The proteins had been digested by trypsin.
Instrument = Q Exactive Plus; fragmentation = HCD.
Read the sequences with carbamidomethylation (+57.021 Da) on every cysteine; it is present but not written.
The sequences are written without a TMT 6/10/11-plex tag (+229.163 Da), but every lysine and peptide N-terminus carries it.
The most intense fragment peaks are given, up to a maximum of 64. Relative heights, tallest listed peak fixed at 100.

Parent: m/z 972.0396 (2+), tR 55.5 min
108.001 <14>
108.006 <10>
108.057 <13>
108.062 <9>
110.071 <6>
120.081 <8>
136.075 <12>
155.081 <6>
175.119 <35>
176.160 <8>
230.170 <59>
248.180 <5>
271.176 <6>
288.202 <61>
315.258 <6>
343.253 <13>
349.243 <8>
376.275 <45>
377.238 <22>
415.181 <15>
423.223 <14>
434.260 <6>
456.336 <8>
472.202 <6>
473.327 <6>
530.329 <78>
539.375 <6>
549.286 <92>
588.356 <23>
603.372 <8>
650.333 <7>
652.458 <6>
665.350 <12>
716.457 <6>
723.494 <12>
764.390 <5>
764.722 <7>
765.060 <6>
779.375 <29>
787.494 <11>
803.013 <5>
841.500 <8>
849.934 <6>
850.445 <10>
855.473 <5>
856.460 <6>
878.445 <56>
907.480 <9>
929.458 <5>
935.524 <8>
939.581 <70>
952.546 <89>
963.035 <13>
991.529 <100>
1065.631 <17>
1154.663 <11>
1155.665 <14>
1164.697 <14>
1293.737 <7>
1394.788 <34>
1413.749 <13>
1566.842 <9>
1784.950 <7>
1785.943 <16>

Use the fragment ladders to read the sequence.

Converting the precursor at m/z 972.0396 (2+) to neutral mass gives 1942.065 Da.

Start at 19.018 (water plus a proton) and follow the y series from the C-terminus:
y1 175.119: +156.101 = R
y2 288.202: +113.083 = L/I
y4 530.329: +242.127 = a gap that fits E + L/I (order open)
y 952.546: +422.217 = a gap of unknown composition
y 1065.631: +113.085 = L/I
y 1164.697: +99.066 = V
y 1293.737: +129.040 = E
y 1394.788: +101.051 = T
y 1566.842: +172.054 = a gap that fits D + G (order open)
Step from the final y ion to the whole peptide (MH+): 376.23 = F with the terminal +229.16

b fragments, read from the N-terminus, starting with one proton (1.007):
b1 377.238: +376.231 = F with the terminal +229.16
b2 434.260: +57.022 = G
b3 549.286: +115.026 = D
b4 650.333: +101.047 = T
b5 779.375: +129.042 = E
b6 878.445: +99.070 = V
b7 991.529: +113.084 = L/I
b 1413.749: +422.220 = a gap of unknown composition

Combined: FGDTEVL<422.220><242.127>LR. These steps give only the mass of each gap. Mass does not tell L from I, so L stands for either.

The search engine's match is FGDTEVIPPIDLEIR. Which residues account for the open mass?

PPID accounts for the 422.220 gap (calc. 422.217).
LE accounts for the 242.127 gap (calc. 242.127).
Peptide mass: 1942.061 Da (calculated).

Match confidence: secure, 99%
Peaks accounted for:
| m/z | ion |
|---|---|
| 120.081 | immonium F |
| 175.119 | y1 |
| 230.170 | intact tag |
| 271.176 | y2-NH3 |
| 288.202 | y2 |
| 349.243 | a1 |
| 377.238 | b1 |
| 423.223 | internal PPID |
| 434.260 | b2 |
| 530.329 | y4 |
| 549.286 | b3 |
| 650.333 | b4 |
| 665.350 | internal PPIDLE |
| 779.375 | b5 |
| 850.445 | a6 |
| 878.445 | b6 |
| 935.524 | y8-NH3 |
| 952.546 | y8 |
| 963.035 | precursor-H2O^2 |
| 991.529 | b7 |
| 1065.631 | y9 |
| 1164.697 | y10 |
| 1293.737 | y11 |
| 1394.788 | y12 |
| 1413.749 | b11 |
| 1566.842 | y14 |